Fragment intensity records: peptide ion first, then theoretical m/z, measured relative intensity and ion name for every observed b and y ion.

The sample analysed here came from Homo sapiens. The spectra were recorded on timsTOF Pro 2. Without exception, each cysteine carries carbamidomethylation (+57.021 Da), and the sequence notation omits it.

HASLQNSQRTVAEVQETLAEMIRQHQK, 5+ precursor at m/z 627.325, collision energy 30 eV
	275.1714/5825 <y2+>
	369.6801/4812 <b7++>
	409.2194/3608 <b4+>
	412.2303/4097 <y3+>
	511.7599/3196 <b9++>
	535.2822/7295 <y8++>
	537.2780/4324 <b5+>
	562.2838/3459 <b10++>
	570.8008/6616 <y9++>
	611.8180/2856 <b11++>
	627.3428/10000 <y10++>
	647.3365/8721 <b12++>
	651.3209/2482 <b6+>
	677.8666/5938 <y11++>
	696.3900/3909 <y5+>
	711.8578/3608 <b13++>
	738.3529/2781 <b7+>
	742.3879/5186 <y12++>
	761.3920/3420 <b14++>
	806.4172/4812 <y13++>
	809.4741/1616 <y6+>
	825.4213/3420 <b15++>
	866.4115/2708 <b8+>
	920.4727/3533 <y15++>
	940.4665/2896 <b17++>
	940.5145/2520 <y7+>
	955.9913/4136 <y16++>
	1005.5255/2520 <y17++>
	1241.6451/414 <y21++>

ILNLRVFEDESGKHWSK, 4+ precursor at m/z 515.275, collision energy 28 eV
	227.1754/8101 <b2+>
	341.2183/6201 <b3+>
	557.2831/7900 <y4+>
	742.3995/5498 <y6+>
	829.4315/6001 <y7+>
	916.4579/7798 <y15++>
	958.4741/3401 <y8+>
	1073.5011/10000 <y9+>

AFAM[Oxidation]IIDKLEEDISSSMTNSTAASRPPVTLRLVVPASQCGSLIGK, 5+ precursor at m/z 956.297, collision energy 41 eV
	317.2183/5269 <y3+>
	430.3024/3918 <y4+>
	431.7262/3875 <y8++>
	437.1853/5767 <b4+>
	453.7413/4370 <b8++>
	475.2422/3694 <y9++>
	550.2694/2927 <b5+>
	559.2872/7476 <y11++>
	574.3559/3918 <y6+>
	574.8046/3018 <b10++>
	639.3259/4370 <b11++>
	663.3535/2252 <b6+>
	696.8394/10000 <b12++>
	734.3865/2388 <y7+>
	753.3815/2837 <b13++>
	778.3804/3918 <b7+>
	796.8975/3018 <b14++>
	862.4451/5449 <y8+>
	906.4753/3423 <b8+>
	949.4772/5723 <y9+>
	1019.5594/2478 <b9+>
	1046.6010/5269 <y20++>
	1148.6021/3242 <b10+>
	1216.6354/4956 <y12+>
	1392.6715/4729 <b12+>

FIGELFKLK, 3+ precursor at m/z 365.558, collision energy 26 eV
	260.1969/10000 <y2+>
	388.2918/9692 <y3+>
	535.3602/4153 <y4+>
	648.4443/5156 <y5+>
	834.5084/5000 <y7+>

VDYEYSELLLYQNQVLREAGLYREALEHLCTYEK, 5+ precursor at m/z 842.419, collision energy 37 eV
	215.1026/7852 <b2+>
	378.1660/3066 <b3+>
	507.2086/5400 <b4+>
	632.3055/6196 <y10++>
	670.2719/4111 <b5+>
	700.2971/6196 <y5+>
	886.3465/5337 <b7+>
	941.4618/6260 <y15++>
	999.4305/4785 <b8+>
	1112.5146/2883 <b9+>
	1164.0813/10000 <b19++>

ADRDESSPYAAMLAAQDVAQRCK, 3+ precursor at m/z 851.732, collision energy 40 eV
	307.1435/1125 <y2+>
	331.6738/1097 <y5++>
	343.1725/820 <b3+>
	381.2080/5029 <y6++>
	429.6830/2167 <b8++>
	438.7214/1250 <y7++>
	458.1994/2654 <b4+>
	463.2446/2084 <y3+>
	502.7507/597 <y8++>
	511.2147/1361 <b9++>
	538.2693/4417 <y9++>
	546.7333/5225 <b10++>
	573.7878/1528 <y10++>
	582.2518/10000 <b11++>
	587.2420/1042 <b5+>
	591.3032/2306 <y4+>
	630.3299/1986 <y11++>
	647.7720/5972 <b12++>
	662.3403/1764 <y5+>
	674.2740/1222 <b6+>
	695.8501/2556 <y12++>
	704.3141/1666 <b13++>
	731.3687/1459 <y13++>
	739.8326/4070 <b14++>
	761.3060/2737 <b7+>
	761.4087/2556 <y6+>
	766.8872/1986 <y14++>
	775.3512/764 <b15++>
	839.3805/1208 <b16++>
	876.4356/4180 <y7+>
	896.8940/1542 <b17++>
	896.9453/764 <y16++>
	940.4613/1263 <y17++>
	946.4282/1153 <b18++>
	981.9467/1500 <b19++>
	983.9773/1514 <y18++>
	1004.4942/2472 <y8+>
	1021.4221/1333 <b9+>
	1045.9761/1931 <b20++>
	1048.4987/514 <y19++>
	1075.5312/1611 <y9+>
	1092.4592/2028 <b10+>
	1124.0266/1306 <b21++>
	1146.5684/2291 <y10+>
	1163.4963/2737 <b11+>
	1204.0419/2500 <b22++>
	1259.6525/1292 <y11+>
	1294.5369/1847 <b12+>
	1390.6930/1180 <y12+>
	1407.6208/792 <b13+>
	1461.7301/958 <y13+>
	1478.6581/1069 <b14+>
	1549.6952/1000 <b15+>

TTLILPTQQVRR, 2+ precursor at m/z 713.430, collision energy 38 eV
	316.1867/6289 <b3+>
	429.2708/8555 <b4+>
	430.2885/5981 <y3+>
	542.3548/5771 <b5+>
	558.3470/10000 <y4+>
	884.5061/6802 <y7+>
	997.5901/6699 <y8+>
	1110.6742/4434 <y9+>
	1251.7419/2268 <b11+>

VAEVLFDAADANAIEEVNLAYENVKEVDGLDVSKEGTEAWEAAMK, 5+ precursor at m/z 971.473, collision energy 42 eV
	300.1554/8934 <b3+>
	512.3079/9012 <b5+>
	547.2527/8031 <y10++>
	549.2701/5981 <y5+>
	659.3763/5900 <b6+>
	735.3494/7046 <y6+>
	768.8718/8355 <y14++>
	774.4033/7456 <b7+>
	826.3853/4506 <y15++>
	845.4404/6884 <b8+>
	911.4380/10000 <y17++>
	916.4775/4015 <b9+>
	935.4291/9830 <y8+>
	1018.4857/6637 <y19++>
	1031.5044/2131 <b10+>
	1036.4768/6475 <y9+>
	1093.4983/9259 <y10+>
	1287.6216/6228 <b13+>
	1399.6631/7375 <y25++>
	1400.7056/1966 <b14+>
	1435.1816/819 <y26++>

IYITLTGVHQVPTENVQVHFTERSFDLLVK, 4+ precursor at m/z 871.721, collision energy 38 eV
	277.1547/10000 <b2+>
	390.2387/3098 <b3+>
	472.3493/1849 <y4+>
	491.2864/5469 <b4+>
	563.8164/2551 <b10++>
	587.3763/2240 <y5+>
	604.3705/1927 <b5+>
	613.3506/3464 <b11++>
	661.8770/2527 <b12++>
	705.4182/2188 <b6+>
	746.4014/3516 <y12++>
	833.9436/1537 <b15++>
	859.9648/2291 <y14++>
	861.5081/2135 <b8+>
	909.4991/1641 <y15++>
	966.5205/2761 <y16++>
	998.5670/469 <b9+>
	1065.5708/2761 <b19++>
	1126.6255/3308 <b10+>
	1130.0920/2734 <y19++>
	1179.6262/1875 <y20++>
	1225.6940/1484 <b11+>
	1243.6555/2188 <y21++>
	1312.1849/3699 <y22++>

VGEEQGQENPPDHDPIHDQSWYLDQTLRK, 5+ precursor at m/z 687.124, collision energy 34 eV
	380.7192/10000 <y6++>
	415.1823/5879 <b4+>
	517.3456/6152 <y4+>
	543.2409/4504 <b5+>
	645.4042/4121 <y5+>
	655.3486/4780 <y10++>
	719.3779/2252 <y11++>
	728.3210/3352 <b7+>
	760.4312/1428 <y6+>
	776.8914/6152 <y12++>
	845.4208/5493 <y13++>
	857.3635/5659 <b8+>
	873.5153/8735 <y7+>
	950.4892/4504 <y15++>
	971.4065/3625 <b9+>
	1036.5786/4175 <y8+>
	1061.9567/4395 <b19++>
	1076.5321/4780 <y17++>
	1182.5720/6152 <y19++>
	1222.6578/3186 <y9+>
	1280.0441/3572 <b22++>

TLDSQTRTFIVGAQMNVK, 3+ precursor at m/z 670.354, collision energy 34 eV
	417.1980/5869 <b4+>
	452.2302/4194 <b8++>
	491.2646/4128 <y4+>
	525.7643/10000 <b9++>
	582.3064/3806 <b10++>
	619.3232/5547 <y5+>
	690.3604/5356 <y6+>
	747.3818/4839 <y7+>
	796.9325/4968 <y14++>
	840.4485/8579 <y15++>
	897.9620/8257 <y16++>
	903.4531/4517 <b8+>
	959.5342/8193 <y9+>
	1050.5215/6001 <b9+>
	1163.6055/5288 <b10+>

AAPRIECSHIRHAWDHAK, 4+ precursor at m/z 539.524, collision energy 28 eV
	355.2088/6055 <y3+>
	364.1797/6631 <y6++>
	432.7092/6265 <y7++>
	470.2358/6211 <y4+>
	509.3195/4473 <b5+>
	510.7597/9419 <y8++>
	511.7455/6211 <b9++>
	567.3018/6265 <y9++>
	635.8312/10000 <y10++>
	638.3621/3684 <b6+>
	646.3380/5317 <b11++>
	656.3151/3579 <y5+>
	679.3472/4158 <y11++>
	714.8675/1000 <b12++>
	727.3522/2632 <y6+>
	750.3860/4316 <b13++>
	798.3927/2737 <b7+>
	823.8839/2527 <y13++>
	864.4111/4368 <y7+>
	880.4259/5156 <y14++>
	885.4247/5317 <b8+>
	900.9392/4736 <b15++>

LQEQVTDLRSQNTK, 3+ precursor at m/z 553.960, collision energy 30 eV
	242.1499/1644 <b2+>
	362.2034/859 <y3+>
	371.1925/1487 <b3+>
	423.7432/2346 <y7++>
	481.2567/1366 <y8++>
	499.2511/1403 <b4+>
	531.7805/2382 <y9++>
	542.2933/1632 <b9++>
	577.2940/1523 <y5+>
	581.3148/1270 <y10++>
	598.3195/943 <b5+>
	645.3441/2588 <y11++>
	699.3672/1777 <b6+>
	709.8654/10000 <y12++>
	733.3951/762 <y6+>
	757.3839/1390 <b13++>
	773.8947/2346 <y13++>
	814.3941/883 <b7+>
	846.4792/2649 <y7+>
	961.5062/1173 <y8+>
	1062.5538/931 <y9+>
	1161.6222/1136 <y10+>

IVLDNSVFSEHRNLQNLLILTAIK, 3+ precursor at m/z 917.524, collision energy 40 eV
	326.2438/6460 <b3+>
	441.2708/7915 <b4+>
	545.3657/4167 <y5+>
	555.3137/764 <b5+>
	642.3457/625 <b6+>
	741.4141/4792 <b7+>
	755.4774/7710 <y13++>
	756.3837/3818 <b13++>
	812.9257/6875 <b14++>
	876.9550/5693 <b15++>
	888.4825/4307 <b8+>
	888.5281/10000 <y15++>
	932.0442/7915 <y16++>
	998.6608/6040 <y9+>
	1005.5784/8472 <y17++>
	1047.0605/6040 <b18++>
	1103.6025/8057 <b19++>
	1126.7195/2639 <y10+>
	1155.6500/1459 <y20++>
	1241.6161/4375 <b11+>
	1269.7056/10000 <y22++>
	1319.2397/3958 <y23++>